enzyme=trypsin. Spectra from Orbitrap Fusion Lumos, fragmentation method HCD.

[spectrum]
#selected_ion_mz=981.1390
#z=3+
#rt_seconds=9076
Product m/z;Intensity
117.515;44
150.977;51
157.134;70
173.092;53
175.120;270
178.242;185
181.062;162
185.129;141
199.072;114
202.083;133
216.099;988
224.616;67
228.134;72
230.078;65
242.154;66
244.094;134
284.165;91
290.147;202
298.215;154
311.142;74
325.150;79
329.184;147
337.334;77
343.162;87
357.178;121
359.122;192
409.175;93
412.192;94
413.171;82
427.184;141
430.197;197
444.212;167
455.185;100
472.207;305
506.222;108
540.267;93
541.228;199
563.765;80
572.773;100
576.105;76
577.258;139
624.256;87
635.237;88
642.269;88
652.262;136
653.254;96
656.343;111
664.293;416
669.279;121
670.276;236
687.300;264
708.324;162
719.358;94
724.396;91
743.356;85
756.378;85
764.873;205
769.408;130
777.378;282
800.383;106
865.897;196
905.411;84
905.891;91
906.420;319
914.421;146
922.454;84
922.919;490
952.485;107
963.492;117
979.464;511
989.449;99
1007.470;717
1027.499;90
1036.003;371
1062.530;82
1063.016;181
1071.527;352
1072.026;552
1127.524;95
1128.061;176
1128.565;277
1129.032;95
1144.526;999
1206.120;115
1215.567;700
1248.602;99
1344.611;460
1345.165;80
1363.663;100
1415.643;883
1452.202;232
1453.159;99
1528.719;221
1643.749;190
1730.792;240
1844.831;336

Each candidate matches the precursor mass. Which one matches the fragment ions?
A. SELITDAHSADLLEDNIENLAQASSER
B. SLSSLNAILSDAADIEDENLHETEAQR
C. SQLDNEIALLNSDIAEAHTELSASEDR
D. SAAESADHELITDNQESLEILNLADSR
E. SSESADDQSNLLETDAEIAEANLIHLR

SQLDNEIALLNSDIAEAHTELSASEDR, candidate C. Matched b and y fragment ions: 1 for A, 1 for B, 31 for C, 3 for D and 1 for E.

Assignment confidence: near certain, 99%
Interpreted peaks:
- internal IA-CO, 157.13
- y1, 175.12
- internal IA, 185.13
- b2-NH3, 199.07
- internal NS, 202.08
- b2, 216.10
- internal LN, 228.13
- internal DN, 230.08
- internal NE, 244.09
- y2, 290.15
- internal IAL, 298.22
- b3, 329.18
- internal LDN, 343.16
- internal QLD, 357.18
- internal DNE, 359.12
- b4-NH3, 427.18
- internal LNSD, 430.20
- b4, 444.21
- internal LDNE, 472.21
- y4, 506.22
- b5-NH3, 541.23
- y10-H2O++, 563.77
- y10++, 572.77
- y5, 577.26
- y6, 664.29
- b6-H2O, 669.28
- b6-NH3, 670.28
- b6, 687.30
- y13++, 708.32
- y14++, 764.87
- y7, 777.38
- b7, 800.38
- y16++, 865.90
- y8, 906.42
- y17++, 922.92
- y18++, 979.46
- y9-H2O, 989.45
- y9, 1007.47
- y19-NH3++, 1027.50
- y19++, 1036.00
- y20-H2O++, 1062.53
- y20-NH3++, 1063.02
- y20++, 1071.53
- y20++ iso1, 1072.03
- y21++, 1128.06
- y21++ iso1, 1128.57
- y10, 1144.53
- y11, 1215.57
- y12, 1344.61
- y25++, 1363.66
- y13, 1415.64
- y14, 1528.72
- y15, 1643.75
- y16, 1730.79
- y17, 1844.83